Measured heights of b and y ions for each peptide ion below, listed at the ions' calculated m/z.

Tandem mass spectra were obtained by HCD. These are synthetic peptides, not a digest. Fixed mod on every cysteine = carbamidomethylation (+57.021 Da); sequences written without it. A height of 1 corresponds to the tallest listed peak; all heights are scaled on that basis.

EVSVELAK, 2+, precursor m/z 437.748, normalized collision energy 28
x:147.113 | y:0.15 | ion:y1
x:218.150 | y:0.29 | ion:y2
x:229.118 | y:0.15 | ion:b2
x:280.176 | y:0.04 | ion:y5^2+
x:316.150 | y:0.13 | ion:b3
x:323.692 | y:0.23 | ion:y6^2+
x:331.234 | y:0.27 | ion:y3
x:373.226 | y:0.02 | ion:y7^2+
x:460.277 | y:0.92 | ion:y4
x:559.345 | y:0.22 | ion:y5
x:646.377 | y:1.00 | ion:y6
x:745.445 | y:0.02 | ion:y7

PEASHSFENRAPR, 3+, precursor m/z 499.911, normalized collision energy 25
x:227.103 | y:0.19 | ion:b2
x:298.140 | y:0.07 | ion:b3
x:307.180 | y:0.13 | ion:y5^2+
x:385.172 | y:0.02 | ion:b4
x:445.236 | y:0.02 | ion:y7^2+
x:488.752 | y:0.08 | ion:y8^2+
x:522.231 | y:0.02 | ion:b5
x:557.281 | y:0.15 | ion:y9^2+
x:600.797 | y:0.23 | ion:y10^2+
x:636.316 | y:1.00 | ion:y11^2+
x:700.837 | y:0.53 | ion:y12^2+
x:885.374 | y:0.04 | ion:b8

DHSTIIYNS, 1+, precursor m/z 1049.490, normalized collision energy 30
x:253.093 | y:0.60 | ion:b2
x:340.125 | y:0.44 | ion:b3
x:383.156 | y:0.08 | ion:y3
x:441.173 | y:0.75 | ion:b4
x:554.257 | y:1.00 | ion:b5
x:667.341 | y:0.81 | ion:b6
x:830.404 | y:0.27 | ion:b7

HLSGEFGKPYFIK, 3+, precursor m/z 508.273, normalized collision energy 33
x:147.113 | y:0.60 | ion:y1
x:251.150 | y:0.75 | ion:b2
x:260.197 | y:0.21 | ion:y2
x:334.194 | y:0.21 | ion:y5^2+
x:338.182 | y:0.06 | ion:b3
x:395.204 | y:0.09 | ion:b4
x:398.242 | y:0.04 | ion:y6^2+
x:407.265 | y:0.17 | ion:y3
x:426.753 | y:0.02 | ion:y7^2+
x:477.246 | y:0.04 | ion:b9^2+
x:500.287 | y:0.15 | ion:y8^2+
x:524.246 | y:0.52 | ion:b5
x:558.777 | y:0.18 | ion:b10^2+
x:564.808 | y:0.02 | ion:y9^2+
x:570.329 | y:0.13 | ion:y4
x:593.319 | y:0.14 | ion:y10^2+
x:632.311 | y:0.17 | ion:b11^2+
x:636.835 | y:0.28 | ion:y11^2+
x:667.381 | y:1.00 | ion:y5
x:671.315 | y:0.24 | ion:b6
x:688.854 | y:0.04 | ion:b12^2+
x:693.377 | y:0.15 | ion:y12^2+
x:728.336 | y:0.34 | ion:b7
x:795.476 | y:0.05 | ion:y6
x:852.498 | y:0.15 | ion:y7
x:856.431 | y:0.12 | ion:b8
x:999.566 | y:0.07 | ion:y8
x:1116.547 | y:0.01 | ion:b10
x:1185.630 | y:0.02 | ion:y10
x:1263.616 | y:0.02 | ion:b11
x:1272.662 | y:0.02 | ion:y11

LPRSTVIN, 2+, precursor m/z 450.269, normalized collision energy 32
x:133.061 | y:0.73 | ion:y1
x:246.145 | y:0.13 | ion:y2
x:278.166 | y:0.01 | ion:b5^2+
x:367.245 | y:0.02 | ion:b3
x:454.277 | y:0.01 | ion:b4
x:555.325 | y:0.18 | ion:b5
x:654.393 | y:1.00 | ion:b6
x:689.394 | y:0.02 | ion:y6
x:767.477 | y:0.40 | ion:b7
x:786.447 | y:0.06 | ion:y7

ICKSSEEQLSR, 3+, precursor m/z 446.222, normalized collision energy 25
x:175.119 | y:0.03 | ion:y1
x:262.151 | y:0.16 | ion:y2
x:274.122 | y:0.06 | ion:b2
x:353.165 | y:0.03 | ion:b6^2+
x:375.235 | y:0.26 | ion:y3
x:417.687 | y:0.06 | ion:b7^2+
x:481.716 | y:0.06 | ion:b8^2+
x:503.294 | y:0.20 | ion:y4
x:532.273 | y:0.27 | ion:y9^2+
x:612.288 | y:1.00 | ion:y10^2+
x:632.336 | y:0.11 | ion:y5
x:705.324 | y:0.04 | ion:b6
x:834.366 | y:0.03 | ion:b7
x:848.411 | y:0.03 | ion:y7
x:935.443 | y:0.12 | ion:y8
x:962.425 | y:0.04 | ion:b8